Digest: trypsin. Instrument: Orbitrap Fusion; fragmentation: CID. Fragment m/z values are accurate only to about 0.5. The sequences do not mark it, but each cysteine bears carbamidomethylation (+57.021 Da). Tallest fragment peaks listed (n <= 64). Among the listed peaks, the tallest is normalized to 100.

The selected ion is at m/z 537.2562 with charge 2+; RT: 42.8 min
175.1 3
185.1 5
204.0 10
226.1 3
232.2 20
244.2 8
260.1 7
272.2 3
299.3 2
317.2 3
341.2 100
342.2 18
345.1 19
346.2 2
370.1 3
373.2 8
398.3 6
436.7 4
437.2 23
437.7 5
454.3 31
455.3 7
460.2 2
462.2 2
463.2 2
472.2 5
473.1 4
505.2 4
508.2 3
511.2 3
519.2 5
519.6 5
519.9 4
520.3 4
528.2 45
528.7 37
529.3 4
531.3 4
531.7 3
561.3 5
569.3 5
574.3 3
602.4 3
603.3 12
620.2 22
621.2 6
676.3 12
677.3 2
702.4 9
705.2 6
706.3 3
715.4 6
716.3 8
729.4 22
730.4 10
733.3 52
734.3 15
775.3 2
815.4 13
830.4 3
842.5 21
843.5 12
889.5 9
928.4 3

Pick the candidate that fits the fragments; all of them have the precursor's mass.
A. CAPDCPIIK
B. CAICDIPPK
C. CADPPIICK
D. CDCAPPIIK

B.

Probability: 99%
Fragment annotation: 341.2 (y3) | 733.3 (b6) | 528.2 (prec-18^2) | 454.3 (y4) | 437.2 (y4-17) | 729.4 (y6) | 620.2 (b5) | 842.5 (y7) | 232.2 (b2) | 345.1 (b3) | 734.3 (b6 13C) | 843.5 (y7 13C) | 730.4 (y6 13C) | 204.0 (a2) | 244.2 (y2) | 455.3 (y4 13C) | 715.4 (b6-18) | 621.2 (b5 13C) | 569.3 (y5) | 505.2 (b4) | 830.4 (b7) | 226.1 (y2-18) | 317.2 (a3)